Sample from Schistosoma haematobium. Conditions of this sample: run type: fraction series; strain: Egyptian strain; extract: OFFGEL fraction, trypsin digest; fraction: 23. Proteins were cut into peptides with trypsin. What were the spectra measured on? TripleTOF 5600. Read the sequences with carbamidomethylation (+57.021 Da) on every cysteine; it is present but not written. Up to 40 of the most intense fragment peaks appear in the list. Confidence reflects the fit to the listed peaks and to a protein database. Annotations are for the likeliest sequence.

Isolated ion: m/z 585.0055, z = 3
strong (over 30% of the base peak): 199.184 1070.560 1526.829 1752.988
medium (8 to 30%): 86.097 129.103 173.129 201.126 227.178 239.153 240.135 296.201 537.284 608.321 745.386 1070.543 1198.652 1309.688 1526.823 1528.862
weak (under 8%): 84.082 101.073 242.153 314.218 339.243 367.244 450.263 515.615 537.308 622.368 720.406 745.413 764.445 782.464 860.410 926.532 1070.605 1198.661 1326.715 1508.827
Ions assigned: 1752.988 parent, 199.184 a2, 86.097 imm(L/I), 608.321 y6, 745.386 y7, 537.284 y5, 173.129 int IS-28, 227.178 b2, 1526.823 y14, 1070.543 y10, 1309.688 y12-17, 1198.652 y11, 201.126 int IS, 296.201 b3-18, 860.410 y8, 242.153 int IQ, 314.218 b3, 1508.827 y14-18, 450.263 y4, 1326.715 y12, 339.243 int KPI, 84.082 imm(K-17), 720.406 y13(2+), 101.073 imm(Q)
Interpretation: LISIQKPIDHASAFGR [0.99]
Mods: none
Formula: C79H129N23O22
Calculated monoisotopic mass: 1751.9683 Da
Error: +15.1 ppm
Matched intensity: 69%
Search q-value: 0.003
Source protein: Glyoxalase domain-containing protein 4 (GLOD4, A0A094ZNP1)
Protein positions: 183-198
Protein's organism: Schistosoma haematobium
Precursor neutral mass: 1751.995 Da